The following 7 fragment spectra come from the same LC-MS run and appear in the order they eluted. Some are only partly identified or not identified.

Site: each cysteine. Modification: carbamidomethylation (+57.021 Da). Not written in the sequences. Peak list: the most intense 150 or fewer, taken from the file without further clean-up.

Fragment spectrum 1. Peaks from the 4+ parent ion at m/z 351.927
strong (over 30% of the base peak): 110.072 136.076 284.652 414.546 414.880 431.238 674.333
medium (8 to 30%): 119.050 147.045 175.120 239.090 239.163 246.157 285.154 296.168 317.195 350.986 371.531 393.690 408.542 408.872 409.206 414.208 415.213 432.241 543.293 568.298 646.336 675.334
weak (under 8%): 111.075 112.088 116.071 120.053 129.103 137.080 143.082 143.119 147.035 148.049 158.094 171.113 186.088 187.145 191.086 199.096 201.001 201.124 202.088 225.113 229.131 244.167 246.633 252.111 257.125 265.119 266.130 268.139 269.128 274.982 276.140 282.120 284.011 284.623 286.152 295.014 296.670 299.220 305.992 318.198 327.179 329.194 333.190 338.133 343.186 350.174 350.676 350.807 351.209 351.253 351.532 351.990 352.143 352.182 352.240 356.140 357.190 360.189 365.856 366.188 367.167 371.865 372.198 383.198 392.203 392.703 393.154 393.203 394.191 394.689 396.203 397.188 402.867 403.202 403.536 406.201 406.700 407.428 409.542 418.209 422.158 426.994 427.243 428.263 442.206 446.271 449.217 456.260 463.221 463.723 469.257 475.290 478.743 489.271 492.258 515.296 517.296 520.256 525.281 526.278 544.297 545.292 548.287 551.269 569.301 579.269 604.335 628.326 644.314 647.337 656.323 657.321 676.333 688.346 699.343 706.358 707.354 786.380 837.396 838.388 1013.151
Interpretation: YERAVSMHNAAR
Certainty: 0.99
Not ruled out: none in contention
Molecular formula: C58H93N21O18S; Backbone bonds with an ion: 11 of 11
Interpreted peaks: 136.076 [Imm-Y], 431.238 [y(4)+], 414.546 [y(11)+++], 110.072 [Imm-H], 414.880 [y(11)+++ iso1], 284.652 [y(5)++], 568.298 [y(5)+], 317.195 [y(3)+], 415.213 [y(11)+++ iso2], 393.690 [y(7)++], 432.241 [y(4)+ iso1], 175.120 [y(1)+], 285.154 [y(5)++ iso1], 371.531 [y(10)+++], 414.208 [y(4)-NH3+], 246.157 [y(2)+], 137.080 [Imm-Y iso1], 449.217 [b(3)+], 158.094 [y(1)-NH3+], 350.174 [y(6)++], 520.256 [b(4)+], 394.191 [y(7)++ iso1], 569.301 [y(5)+ iso1], 265.119 [a(2)+], 143.082 [int(AA)], 837.396 [b(7)+], 371.865 [y(10)+++ iso1], 372.198 [y(10)+++ iso2], 456.260 [int(ERAV)], 229.131 [y(2)-NH3+], 478.743 [y(9)++], 706.358 [b(6)+], 143.119 [int(AV-CO)], 111.075 [Imm-H iso1], 276.140 [y(5)-NH3++], 357.190 [int(ERA)], 551.269 [y(5)-NH3+], 252.111 [int(HN)], 318.198 [y(3)+ iso1], 356.140 [int(SMH)], 112.088 [Imm-R-NH3], 394.689 [y(7)++ iso2], 699.343 [y(6)+], 225.113 [b(3)++], 286.152 [int(ER)], 688.346 [b(6)-H2O+], 492.258 [a(4)+], 186.088 [int(NA)], 350.676 [y(6)++ iso1], 171.113 [int(AV)], 257.125 [int(NAA)]

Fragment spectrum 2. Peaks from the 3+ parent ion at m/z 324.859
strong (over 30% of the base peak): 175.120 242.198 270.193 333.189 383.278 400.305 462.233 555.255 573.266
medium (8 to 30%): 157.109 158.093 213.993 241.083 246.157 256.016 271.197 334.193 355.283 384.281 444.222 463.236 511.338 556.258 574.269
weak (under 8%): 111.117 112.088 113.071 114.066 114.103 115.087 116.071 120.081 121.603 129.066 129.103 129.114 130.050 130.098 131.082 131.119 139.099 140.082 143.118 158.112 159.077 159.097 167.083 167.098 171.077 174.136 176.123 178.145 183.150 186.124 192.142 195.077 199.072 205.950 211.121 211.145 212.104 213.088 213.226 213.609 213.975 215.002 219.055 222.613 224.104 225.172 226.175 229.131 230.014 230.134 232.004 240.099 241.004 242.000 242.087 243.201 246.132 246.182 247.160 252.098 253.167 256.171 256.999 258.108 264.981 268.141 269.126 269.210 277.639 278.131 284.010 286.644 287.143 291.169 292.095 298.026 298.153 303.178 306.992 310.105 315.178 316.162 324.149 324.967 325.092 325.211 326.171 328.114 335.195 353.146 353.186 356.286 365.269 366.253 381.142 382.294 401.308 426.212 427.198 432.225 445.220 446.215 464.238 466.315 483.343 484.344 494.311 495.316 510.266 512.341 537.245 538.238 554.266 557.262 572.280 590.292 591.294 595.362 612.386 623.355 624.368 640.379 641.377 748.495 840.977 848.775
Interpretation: RILQESAR
Certainty: 0.99
Not ruled out: none in contention
Molecular formula: C40H73N15O13; Backbone bonds with an ion: 6 of 7
Interpreted peaks: 270.193 [b(2)+], 333.189 [y(3)+], 383.278 [b(3)+], 462.233 [y(4)+], 242.198 [a(2)+], 573.266 [y(5)-NH3+], 175.120 [y(1)+], 355.283 [a(3)+], 511.338 [b(4)+], 246.157 [y(2)+], 444.222 [y(4)-H2O+], 157.109 [y(1)-H2O+], 384.281 [b(3)+ iso1], 158.093 [y(1)-NH3+], 271.197 [b(2)+ iso1], 463.236 [y(4)+ iso1], 574.269 [y(5)-NH3+ iso1], 334.193 [y(3)+ iso1], 512.341 [b(4)+ iso1], 590.292 [y(5)+], 483.343 [a(4)+], 229.131 [y(2)-NH3+], 112.088 [Imm-R-NH3], 356.286 [a(3)+ iso1], 316.162 [y(3)-NH3+], 243.201 [a(2)+ iso1], 286.644 [y(5)-H2O++], 640.379 [b(5)+], 131.082 [int(SA-CO)], 365.269 [b(3)-H2O+], 159.077 [int(SA)], 253.167 [b(2)-NH3+], 623.355 [b(5)-NH3+], 612.386 [a(5)+], 167.098 [y(3)++], 494.311 [b(4)-NH3+], 315.178 [y(3)-H2O+], 192.142 [b(3)++], 591.294 [y(5)+ iso1], 176.123 [y(1)+ iso1], 641.377 [b(5)+ iso1], 484.344 [a(4)+ iso1], 572.280 [y(5)-H2O+], 247.160 [y(2)+ iso1], 129.114 [a(1)+], 222.613 [y(4)-H2O++], 240.099 [int(QE-H2O)], 287.143 [y(5)-H2O++ iso1], 495.316 [b(4)-NH3+ iso1], 256.171 [b(4)++], 464.238 [y(4)+ iso2], 158.112 [y(1)-H2O+ iso1], 366.253 [b(3)-NH3+], 335.195 [y(3)+ iso2], 258.108 [int(QE)], 230.134 [y(2)-NH3+ iso1], 159.097 [y(1)-NH3+ iso1]

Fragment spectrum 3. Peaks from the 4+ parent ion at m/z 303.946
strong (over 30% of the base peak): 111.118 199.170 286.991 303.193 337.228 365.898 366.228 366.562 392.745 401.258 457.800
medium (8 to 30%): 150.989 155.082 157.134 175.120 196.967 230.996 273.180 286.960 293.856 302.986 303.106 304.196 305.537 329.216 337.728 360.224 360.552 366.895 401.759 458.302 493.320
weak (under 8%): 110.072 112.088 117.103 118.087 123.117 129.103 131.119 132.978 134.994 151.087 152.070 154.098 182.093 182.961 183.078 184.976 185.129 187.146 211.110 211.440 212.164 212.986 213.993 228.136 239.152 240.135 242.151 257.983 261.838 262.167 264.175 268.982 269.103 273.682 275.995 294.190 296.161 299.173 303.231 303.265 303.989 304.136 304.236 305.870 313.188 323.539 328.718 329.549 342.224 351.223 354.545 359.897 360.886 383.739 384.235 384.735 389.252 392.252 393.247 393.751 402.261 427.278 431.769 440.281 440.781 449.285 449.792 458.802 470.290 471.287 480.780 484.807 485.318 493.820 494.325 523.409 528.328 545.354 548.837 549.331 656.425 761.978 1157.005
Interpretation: VQALQKTLRR
Certainty: 0.99
Not ruled out: none in contention
Molecular formula: C52H97N19O14; Backbone bonds with an ion: 6 of 9
Interpreted peaks: 401.258 [y(6)++], 392.745 [y(6)-NH3++], 457.800 [y(7)++], 337.228 [y(5)++], 401.759 [y(6)++ iso1], 175.120 [y(1)+], 458.302 [y(7)++ iso1], 493.320 [y(8)++], 329.216 [y(8)+++], 337.728 [y(5)++ iso1], 273.180 [y(4)++], 493.820 [y(8)++ iso1], 392.252 [y(6)-H2O++], 528.328 [y(4)-NH3+], 393.247 [y(6)-NH3++ iso1], 402.261 [y(6)++ iso2], 228.136 [b(2)+], 458.802 [y(7)++ iso2], 299.173 [b(3)+], 449.285 [y(7)-NH3++], 393.751 [y(6)-NH3++ iso2], 328.718 [y(5)-NH3++], 484.807 [y(8)-NH3++], 329.549 [y(8)+++ iso1], 548.837 [y(9)-NH3++], 273.682 [y(4)++ iso1], 545.354 [y(4)+], 112.088 [Imm-R-NH3], 656.425 [y(5)-NH3+], 211.110 [b(2)-NH3+], 313.188 [int(QAL)], 264.175 [y(4)-H2O++], 427.278 [y(3)-NH3+], 494.325 [y(8)++ iso2]

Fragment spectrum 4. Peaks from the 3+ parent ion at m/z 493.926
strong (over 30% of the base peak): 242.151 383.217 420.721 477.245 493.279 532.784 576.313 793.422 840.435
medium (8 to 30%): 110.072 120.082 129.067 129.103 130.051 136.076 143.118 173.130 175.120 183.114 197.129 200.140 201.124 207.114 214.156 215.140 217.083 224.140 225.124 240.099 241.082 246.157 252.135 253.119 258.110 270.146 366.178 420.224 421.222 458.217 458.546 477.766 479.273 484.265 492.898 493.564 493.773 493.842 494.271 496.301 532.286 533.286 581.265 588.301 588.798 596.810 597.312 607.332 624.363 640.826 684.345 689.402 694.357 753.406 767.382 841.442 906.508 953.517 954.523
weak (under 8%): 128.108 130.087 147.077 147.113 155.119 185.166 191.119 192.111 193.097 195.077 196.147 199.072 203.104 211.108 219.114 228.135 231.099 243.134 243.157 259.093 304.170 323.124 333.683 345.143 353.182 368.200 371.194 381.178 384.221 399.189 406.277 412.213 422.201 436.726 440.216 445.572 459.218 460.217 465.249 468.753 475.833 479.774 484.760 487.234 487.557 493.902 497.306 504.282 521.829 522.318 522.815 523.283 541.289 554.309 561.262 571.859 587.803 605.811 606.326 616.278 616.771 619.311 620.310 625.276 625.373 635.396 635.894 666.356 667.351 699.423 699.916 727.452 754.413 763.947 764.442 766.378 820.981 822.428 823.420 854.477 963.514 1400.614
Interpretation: [+42.0106]-NLEQISEQIHAR
Certainty: 0.99
Not ruled out: none in contention
Molecular formula: C62H102N20O22; Backbone bonds with an ion: 10 of 11
Interpreted peaks: 840.435 [y(7)+], 383.217 [y(3)+], 242.151 [a(2)+], 420.721 [y(7)++], 532.784 [y(9)-NH3++], 953.517 [y(8)+], 175.120 [y(1)+], 841.442 [y(7)+ iso1], 624.363 [y(5)+], 532.286 [y(9)-H2O++], 246.157 [y(2)+], 496.301 [y(4)+], 258.110 [int(EQ)], 240.099 [int(EQ-H2O)], 596.810 [y(10)-H2O++], 421.222 [y(7)++ iso1], 129.067 [a(1)+], 270.146 [b(2)+], 753.406 [y(6)+], 183.114 [int(IS-H2O)], 225.124 [int(LE-H2O)], 110.072 [Imm-H], 533.286 [y(9)-NH3++ iso1], 215.140 [int(LE-CO)], 252.135 [b(2)-H2O+], 201.124 [int(IS)], 173.130 [int(IS-CO)], 597.312 [y(10)-H2O++ iso1], 954.523 [y(8)+ iso1], 479.273 [y(4)-NH3+], 253.119 [b(2)-NH3+], 217.083 [int(SE)], 607.332 [y(5)-NH3+], 371.194 [a(3)+], 754.413 [y(6)+ iso1], 381.178 [b(3)-H2O+], 399.189 [b(3)+], 384.221 [y(3)+ iso1], 822.428 [y(7)-H2O+], 243.134 [int(LE)], 304.170 [y(5)-NH3++], 368.200 [y(6)-H2O++], 541.289 [y(9)++], 468.753 [y(8)-NH3++], 497.306 [y(4)+ iso1], 199.072 [int(SE-H2O)], 243.157 [a(2)+ iso1], 345.143 [int(SEQ)], 192.111 [y(3)++], 605.811 [y(10)++]

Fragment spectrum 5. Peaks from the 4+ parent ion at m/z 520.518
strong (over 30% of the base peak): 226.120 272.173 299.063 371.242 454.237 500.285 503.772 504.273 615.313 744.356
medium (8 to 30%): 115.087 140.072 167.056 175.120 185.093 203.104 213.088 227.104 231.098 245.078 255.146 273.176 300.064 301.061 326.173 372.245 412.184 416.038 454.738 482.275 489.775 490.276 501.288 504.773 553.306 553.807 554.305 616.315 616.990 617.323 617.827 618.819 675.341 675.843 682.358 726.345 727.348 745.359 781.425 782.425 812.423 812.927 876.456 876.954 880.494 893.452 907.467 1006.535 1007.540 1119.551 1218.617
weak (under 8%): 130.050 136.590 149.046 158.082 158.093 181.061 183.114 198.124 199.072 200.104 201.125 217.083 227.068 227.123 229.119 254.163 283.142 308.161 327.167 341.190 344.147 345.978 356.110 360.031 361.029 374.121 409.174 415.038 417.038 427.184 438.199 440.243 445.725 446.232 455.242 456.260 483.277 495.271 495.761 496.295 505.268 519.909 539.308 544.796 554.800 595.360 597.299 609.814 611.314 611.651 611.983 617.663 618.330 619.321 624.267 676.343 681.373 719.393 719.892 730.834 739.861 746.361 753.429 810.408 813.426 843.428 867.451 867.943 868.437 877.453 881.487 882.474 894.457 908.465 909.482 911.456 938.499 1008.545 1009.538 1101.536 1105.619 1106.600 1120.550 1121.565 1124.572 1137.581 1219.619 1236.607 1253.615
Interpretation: ETPQGELRPEVVEDEVPR
Certainty: 0.99
Not ruled out: none in contention
Molecular formula: C88H143N25O33; Backbone bonds with an ion: 12 of 17
Interpreted peaks: 272.173 [y(2)+], 615.313 [y(5)+], 744.356 [y(6)+], 500.285 [y(4)+], 371.242 [y(3)+], 226.120 [int(PQ)], 726.345 [y(6)-H2O+], 616.315 [y(5)+ iso1], 175.120 [y(1)+], 255.146 [y(2)-NH3+], 745.359 [y(6)+ iso1], 812.423 [y(14)++], 245.078 [int(ED)], 617.323 [y(16)+++ iso1], 482.275 [y(4)-H2O+], 893.452 [b(8)-H2O+], 203.104 [a(2)+], 1119.551 [b(10)-H2O+], 501.288 [y(4)+ iso1], 812.927 [y(14)++ iso1], 213.088 [b(2)-H2O+], 876.456 [y(15)++], 1218.617 [b(11)-H2O+], 273.176 [y(2)+ iso1], 618.819 [b(11)++], 231.098 [b(2)+], 227.104 [int(PE)], 616.990 [y(16)+++], 727.348 [y(6)-H2O+ iso1], 412.184 [int(PQGE)], 326.173 [int(PEV)], 372.245 [y(3)+ iso1], 876.954 [y(15)++ iso1], 227.068 [int(ED-H2O)], 1120.550 [b(10)-H2O+ iso1], 813.426 [y(14)++ iso2], 217.083 [int(ED-CO)], 198.124 [int(PQ-CO)], 356.110 [int(EDE-H2O)], 867.943 [y(15)-NH3++], 1219.619 [b(11)-H2O+ iso1], 229.119 [int(EV)], 619.321 [b(11)++ iso1], 911.456 [b(8)+], 877.453 [y(15)++ iso2], 201.125 [int(EV-CO)], 894.457 [b(8)-H2O+ iso1], 617.663 [y(16)+++ iso2], 344.147 [int(VED)], 746.361 [y(6)+ iso2], 843.428 [y(7)+], 681.373 [int(PQGELR)], 719.393 [y(12)++], 136.590 [y(2)++], 868.437 [y(15)-NH3++ iso1], 483.277 [y(4)-H2O+ iso1], 327.167 [int(TPQ)], 609.814 [b(11)-H2O++], 495.761 [b(9)-H2O++], 597.299 [y(5)-H2O+], 624.267 [b(6)-H2O+], 254.163 [y(2)-H2O+], 308.161 [y(5)++], 438.199 [b(4)-H2O+], 374.121 [int(EDE)], 719.892 [y(12)++ iso1], 158.093 [y(1)-NH3+], 867.451 [y(15)-H2O++], 227.123 [int(PQ) iso1], 283.142 [int(PQG)], 456.260 [int(GELR)]

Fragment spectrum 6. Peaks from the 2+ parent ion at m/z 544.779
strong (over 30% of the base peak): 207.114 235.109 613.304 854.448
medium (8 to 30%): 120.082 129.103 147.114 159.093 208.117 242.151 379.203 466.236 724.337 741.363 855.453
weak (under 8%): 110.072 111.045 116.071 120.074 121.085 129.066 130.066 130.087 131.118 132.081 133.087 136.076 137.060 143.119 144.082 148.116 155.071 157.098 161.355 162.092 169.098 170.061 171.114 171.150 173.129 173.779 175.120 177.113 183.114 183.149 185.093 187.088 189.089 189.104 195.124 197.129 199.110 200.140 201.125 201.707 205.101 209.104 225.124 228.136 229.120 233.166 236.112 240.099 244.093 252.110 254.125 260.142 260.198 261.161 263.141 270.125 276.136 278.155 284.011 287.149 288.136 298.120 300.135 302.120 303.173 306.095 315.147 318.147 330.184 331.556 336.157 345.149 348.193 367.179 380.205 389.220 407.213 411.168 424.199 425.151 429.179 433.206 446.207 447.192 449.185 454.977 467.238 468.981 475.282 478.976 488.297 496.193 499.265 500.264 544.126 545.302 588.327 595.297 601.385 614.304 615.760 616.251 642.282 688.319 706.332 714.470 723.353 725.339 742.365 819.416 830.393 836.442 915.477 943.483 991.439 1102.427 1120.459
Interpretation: SFLQFSTMK
Certainty: 0.99
Not ruled out: none in contention
Molecular formula: C50H77N11O14S; Backbone bonds with an ion: 7 of 8
Interpreted peaks: 207.114 [a(2)+], 854.448 [y(7)+], 235.109 [b(2)+], 613.304 [y(5)+], 741.363 [y(6)+], 724.337 [y(6)-NH3+], 120.082 [Imm-F], 855.453 [y(7)+ iso1], 466.236 [y(4)+], 147.114 [y(1)+], 242.151 [int(LQ)], 129.103 [y(1)-H2O+], 208.117 [a(2)+ iso1], 379.203 [y(3)+], 723.353 [y(6)-H2O+], 742.365 [y(6)+ iso1], 614.304 [y(5)+ iso1], 278.155 [y(2)+], 130.087 [y(1)-NH3+], 260.142 [y(2)-H2O+], 348.193 [b(3)+], 725.339 [y(6)-NH3+ iso1], 233.166 [int(FL-CO)], 318.147 [int(FST-H2O)], 389.220 [int(FLQ)], 236.112 [b(2)+ iso1], 595.297 [y(5)-H2O+], 467.238 [y(4)+ iso1], 336.157 [int(FST)], 836.442 [y(7)-H2O+], 261.161 [int(FL)], 380.205 [y(3)+ iso1], 121.085 [Imm-F iso1], 330.184 [b(3)-H2O+], 148.116 [y(1)+ iso1], 276.136 [int(QF)], 189.089 [int(ST)]

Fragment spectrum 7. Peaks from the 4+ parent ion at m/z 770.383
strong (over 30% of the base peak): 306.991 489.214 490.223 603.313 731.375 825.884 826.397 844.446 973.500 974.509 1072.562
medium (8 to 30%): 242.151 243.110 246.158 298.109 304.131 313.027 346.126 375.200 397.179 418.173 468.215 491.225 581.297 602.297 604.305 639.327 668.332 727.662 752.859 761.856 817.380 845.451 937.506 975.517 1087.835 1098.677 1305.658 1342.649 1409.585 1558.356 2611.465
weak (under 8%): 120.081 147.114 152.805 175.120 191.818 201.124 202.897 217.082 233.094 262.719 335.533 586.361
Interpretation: IQEELEHLNQASEEINQVELQLDEAR isolated at M+1
Certainty: 0.30
Not ruled out: IQEELEHLNQASEEIN[+0.9840]QVELQLDEAR, probability 0.30; IQEELEHLNQASEEINQ[+0.9840]VELQLDEAR, probability 0.20; IQEELEHLN[+0.9840]QASEEINQVELQLDEAR, probability 0.05
Interpreted peaks (first sequence): 973.500 [y(8)+], 844.446 [y(7)+], 731.375 [y(6)+], 974.509 [y(8)+ iso1], 490.223 [y(4)+], 603.313 [y(5)+], 1072.562 [y(9)+], 825.884 [b(14)++], 242.151 [b(2)+], 375.200 [y(3)+], 817.380 [b(14)-NH3++], 243.110 [int(NQ)], 845.451 [y(7)+ iso1], 346.126 [int(SEE)], 1305.658 [b(11)+], 246.158 [y(2)+], 975.517 [y(8)+ iso2], 491.225 [y(4)+ iso1], 752.859 [b(13)-NH3++], 217.082 [int(SE)], 175.120 [y(1)+]

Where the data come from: Biological source: Homo sapiens. The digestion used trypsin. These are HCD spectra.